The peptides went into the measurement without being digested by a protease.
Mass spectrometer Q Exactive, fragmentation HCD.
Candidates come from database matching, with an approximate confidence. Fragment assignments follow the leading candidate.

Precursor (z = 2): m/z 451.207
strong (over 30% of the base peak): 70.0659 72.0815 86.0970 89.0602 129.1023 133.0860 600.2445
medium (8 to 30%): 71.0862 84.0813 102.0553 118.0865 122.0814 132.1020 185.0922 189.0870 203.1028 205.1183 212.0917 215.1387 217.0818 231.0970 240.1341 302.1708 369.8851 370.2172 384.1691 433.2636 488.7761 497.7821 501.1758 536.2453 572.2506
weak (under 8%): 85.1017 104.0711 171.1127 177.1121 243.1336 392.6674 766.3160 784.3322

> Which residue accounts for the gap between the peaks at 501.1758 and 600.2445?
It works out to 99.0687, which fits valine (V) (residue mass 99.0684).

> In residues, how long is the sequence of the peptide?
Length: 8 residues.

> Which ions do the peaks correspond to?
70.0659 (immonium P) | 72.0815 (immonium V) | 102.0553 (immonium E) | 118.0865 (y1+) | 189.0870 (a2+) | 205.1183 (y2+) | 217.0818 (b2+) | 302.1708 (y3+) | 384.1691 (internal M(+15.99)HV) | 392.6674 (b7++) | 501.1758 (b4+) | 536.2453 (b5-CH4SO+) | 572.2506 (a5+) | 600.2445 (b5+) | 766.3160 (b7-H2O+) | 784.3322 (b7+)

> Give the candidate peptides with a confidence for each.
#1 SEM(+15.99)HVPSV | 99%